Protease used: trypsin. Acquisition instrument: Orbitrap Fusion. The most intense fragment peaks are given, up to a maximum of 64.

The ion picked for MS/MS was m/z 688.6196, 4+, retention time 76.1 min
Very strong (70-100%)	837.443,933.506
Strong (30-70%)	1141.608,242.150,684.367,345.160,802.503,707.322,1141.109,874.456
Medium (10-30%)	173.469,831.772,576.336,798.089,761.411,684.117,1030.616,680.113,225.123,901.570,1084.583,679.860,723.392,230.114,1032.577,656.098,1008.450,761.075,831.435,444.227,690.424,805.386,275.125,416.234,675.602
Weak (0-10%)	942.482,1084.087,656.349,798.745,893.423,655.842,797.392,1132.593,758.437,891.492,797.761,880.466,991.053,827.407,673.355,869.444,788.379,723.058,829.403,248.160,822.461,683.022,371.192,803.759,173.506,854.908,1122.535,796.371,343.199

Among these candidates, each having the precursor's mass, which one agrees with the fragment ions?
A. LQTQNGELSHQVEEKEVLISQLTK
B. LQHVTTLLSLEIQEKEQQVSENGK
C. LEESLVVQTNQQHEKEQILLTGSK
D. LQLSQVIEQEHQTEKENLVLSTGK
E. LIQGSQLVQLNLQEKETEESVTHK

Option A. Matching the b and y ions to the spectrum gives 16 for A, 2 for B, 0 for C, 2 for D and 1 for E.

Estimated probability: 0.99
Peaks accounted for:
225.123  b(2)-NH3
230.114  int QT
242.150  b(2)
248.160  y(2)
343.199  b(3)
576.336  y(5)
684.117  parent-H2O^4
684.367  parent-NH3^4
723.058  y(19)^3
723.392  y(19)^3 iso1
758.437  y(13)^2
761.075  y(20)^3
761.411  y(20)^3 iso1
788.379  b(14)-H2O^2
802.503  y(7)
803.759  y(21)^3
822.461  y(14)^2
837.443  y(22)^3
901.570  y(8)
991.053  y(17)^2
1030.616  y(9)
1084.087  y(19)^2
1084.583  y(19)^2 iso1
1132.593  y(20)-NH3^2
1141.109  y(20)^2
1141.608  y(20)^2 iso1
Probable co-eluting peptide: VDGVVQSSGILDSVTEQDSK, 3+, precursor 688.34. Ions: b(4) 371.192, y(6) 707.322, b(9) 829.403, y(8) 893.423, y(9) 1008.450